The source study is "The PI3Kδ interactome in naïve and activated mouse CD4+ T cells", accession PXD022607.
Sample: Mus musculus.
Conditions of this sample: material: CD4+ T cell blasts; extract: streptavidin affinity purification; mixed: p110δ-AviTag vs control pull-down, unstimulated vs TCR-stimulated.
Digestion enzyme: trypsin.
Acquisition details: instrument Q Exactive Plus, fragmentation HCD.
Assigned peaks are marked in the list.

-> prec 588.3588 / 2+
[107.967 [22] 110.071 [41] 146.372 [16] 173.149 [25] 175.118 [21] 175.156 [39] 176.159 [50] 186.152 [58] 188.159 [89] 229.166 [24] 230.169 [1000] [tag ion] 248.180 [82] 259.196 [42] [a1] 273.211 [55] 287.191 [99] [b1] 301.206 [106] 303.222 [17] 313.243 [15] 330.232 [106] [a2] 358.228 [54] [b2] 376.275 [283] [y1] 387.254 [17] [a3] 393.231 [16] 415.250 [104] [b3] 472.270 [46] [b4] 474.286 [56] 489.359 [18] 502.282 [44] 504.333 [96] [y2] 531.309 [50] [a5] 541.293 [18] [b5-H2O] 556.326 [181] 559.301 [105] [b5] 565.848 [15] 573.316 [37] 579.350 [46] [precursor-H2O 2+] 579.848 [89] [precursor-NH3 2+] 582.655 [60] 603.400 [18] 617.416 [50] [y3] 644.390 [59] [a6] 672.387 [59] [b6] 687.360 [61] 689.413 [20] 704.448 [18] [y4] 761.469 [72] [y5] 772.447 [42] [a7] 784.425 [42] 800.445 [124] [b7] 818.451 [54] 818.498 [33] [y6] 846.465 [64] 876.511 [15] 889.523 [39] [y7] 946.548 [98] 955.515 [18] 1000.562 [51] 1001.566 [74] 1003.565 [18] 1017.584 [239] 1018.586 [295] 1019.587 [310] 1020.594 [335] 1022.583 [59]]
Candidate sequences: {"[TMT6plex]-GAGGSLQK[TMT6plex]": "99%"}
PTMs: a TMT 6/10/11-plex tag on the N-terminus and a TMT 6/10/11-plex tag on K8 | Molecular formula: C45[13C]8H92N12[15N]2O15 | Monoisotopic mass: 1174.7076 Da | Mass error: -3.8 ppm | Intensity explained: 48% | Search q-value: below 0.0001 | From protein: Secretory carrier-associated membrane protein 4 (Scamp4, Q9JKV5) | Residues: 178-185 | Residues whose order the peaks leave open: none